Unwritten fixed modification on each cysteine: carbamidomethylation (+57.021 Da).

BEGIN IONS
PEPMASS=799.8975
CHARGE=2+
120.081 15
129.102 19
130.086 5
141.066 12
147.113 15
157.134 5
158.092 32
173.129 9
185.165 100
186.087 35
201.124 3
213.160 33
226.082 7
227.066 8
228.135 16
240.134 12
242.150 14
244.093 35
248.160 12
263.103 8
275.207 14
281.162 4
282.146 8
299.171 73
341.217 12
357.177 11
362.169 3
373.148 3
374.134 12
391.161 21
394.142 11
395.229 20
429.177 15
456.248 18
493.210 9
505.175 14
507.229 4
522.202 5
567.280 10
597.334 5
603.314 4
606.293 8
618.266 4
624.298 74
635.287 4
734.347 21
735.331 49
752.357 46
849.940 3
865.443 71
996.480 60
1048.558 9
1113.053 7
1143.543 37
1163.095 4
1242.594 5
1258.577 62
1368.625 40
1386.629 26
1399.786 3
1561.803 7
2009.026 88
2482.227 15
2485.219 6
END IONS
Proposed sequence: VIQDFMIQGGDFTK
Confidence: 0.99
Not ruled out: none
Formula: C72H111N17O22S
Calculated monoisotopic mass: 1597.7810 Da
Precursor mass error: -0.4 ppm
Measured neutral mass: 1597.780 Da
Peaks accounted for: y1 at 147.11, y2 at 248.16, y3 at 395.23, y5 at 567.28, y6 at 624.30, y7 at 752.36, y8 at 865.44, y9 at 996.48, y10 at 1143.54, y11 at 1258.58, y12 at 1386.63, b2 at 213.16, b3 at 341.22, b4 at 456.25, b5 at 603.31, b6 at 734.35, y1-H2O at 129.10, y1-NH3 at 130.09, y6-H2O at 606.29, y7-NH3 at 735.33, y12-H2O at 1368.63, a2 at 185.17, internal QG-CO at 158.09, internal QG at 186.09, internal IQ at 242.15, internal QD at 244.09, internal DF at 263.10, internal IQG at 299.17, internal IQD at 357.18, internal QDF at 391.16, internal DFM at 394.14, internal DFMI at 507.23, internal QDFM at 522.20, immonium F at 120.08

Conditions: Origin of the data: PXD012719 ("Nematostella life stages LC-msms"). Biological source: Nematostella vectensis. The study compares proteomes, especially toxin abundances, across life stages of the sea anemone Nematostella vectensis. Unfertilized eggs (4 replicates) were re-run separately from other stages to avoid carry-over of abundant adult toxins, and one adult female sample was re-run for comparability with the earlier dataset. Proteins were digested with trypsin. The mass spectrometer used for acquisition was Q Exactive. Fragment m/z values are singly charged equivalents where a charge could be assigned, and as recorded otherwise.